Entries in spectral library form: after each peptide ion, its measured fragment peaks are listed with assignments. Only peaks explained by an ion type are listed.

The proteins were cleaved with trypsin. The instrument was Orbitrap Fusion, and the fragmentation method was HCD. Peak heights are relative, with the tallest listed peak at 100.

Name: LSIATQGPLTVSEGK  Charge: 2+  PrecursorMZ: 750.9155
<155.082, 5> internal GP
<173.093, 4> internal AT
<173.129, 12> a2
<183.114, 4> b2-H2O
<185.130, 8> internal IA
<201.124, 28> b2
<204.135, 12> y2
<230.114, 9> internal TQ
<268.167, 5> internal GPL
<272.162, 9> internal SIA
<283.142, 3> internal QGP
<296.198, 36> b3-H2O
<314.209, 13> b3
<315.169, 4> y3-H2O
<333.179, 3> y3
<357.251, 5> a4
<373.210, 4> internal SIAT
<385.247, 7> b4
<396.225, 3> internal QGPL
<420.210, 27> y4
<468.283, 7> b5-H2O
<519.281, 12> y5
<585.312, 10> y12-H2O++
<596.342, 5> b6-H2O
<620.328, 18> y6
<641.857, 4> y13-H2O++
<685.370, 4> y14-H2O++
<830.466, 49> y8
<869.482, 3> y9-H2O
<887.487, 100> y9
<997.536, 7> y10-H2O
<998.521, 27> y10-NH3
<1015.547, 19> y10
<1098.587, 3> y11-H2O
<1116.594, 55> y11
<1169.619, 6> y12-H2O
<1187.632, 46> y12
<1300.710, 4> y13
<1387.745, 3> y14
Confidence in the match: 99%

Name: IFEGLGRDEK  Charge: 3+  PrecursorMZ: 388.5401
<84.045, 2> E-H2O immonium
<84.081, 10> K-NH3 immonium
<86.097, 100> L/I immonium
<102.055, 5> E immonium
<120.081, 47> F immonium
<129.102, 11> y1-H2O
<130.086, 6> y1-NH3
<147.113, 8> y1
<169.060, 1> internal EG-H2O
<187.071, 2> internal EG
<233.164, 15> a2
<249.123, 19> internal FE-CO
<258.144, 15> y2-H2O
<261.159, 3> b2
<276.155, 12> y2
<277.118, 9> internal FE
<334.139, 4> internal FEG
<359.198, 2> y6++
<443.225, 13> y8-H2O++
<452.230, 8> y8++
<525.764, 13> y9++
<586.294, 2> y5-H2O
<587.277, 2> y5-NH3
<604.304, 12> y5
<717.391, 4> y6
<756.402, 2> b7-NH3
<774.409, 32> y7
<885.439, 2> y8-H2O
<903.454, 7> y8
Confidence in the match: 99%

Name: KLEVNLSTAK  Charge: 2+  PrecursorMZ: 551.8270
<129.103, 100> y1-H2O
<130.087, 10> y1-NH3
<147.113, 19> y1
<200.140, 4> y2-H2O
<214.192, 2> a2
<215.140, 2> internal LE-CO
<218.151, 11> y2
<224.177, 5> b2-H2O
<225.161, 4> b2-NH3
<228.135, 3> internal NL
<242.187, 5> b2
<243.135, 3> internal LE
<319.199, 6> y3
<343.161, 2> internal EVN
<353.219, 4> b3-H2O
<354.202, 2> b3-NH3
<371.231, 3> b3
<383.727, 2> b7-H2O++
<406.232, 9> y4
<442.305, 2> a4
<456.248, 3> internal LEVN
<470.302, 2> b4
<519.318, 4> y5
<542.825, 3> parent-H2O++
<543.318, 14> parent-NH3++
<567.317, 2> b5-NH3
<584.344, 4> b5
<633.360, 16> y6
<697.429, 4> b6
<732.428, 20> y7
<766.451, 2> b7-H2O
<784.458, 3> b7
<843.460, 8> y8-H2O
<861.471, 62> y8
<867.499, 4> b8-H2O
<885.507, 3> b8
<938.536, 2> b9-H2O
<956.550, 6> b9
<974.556, 48> y9
Confidence in the match: 99%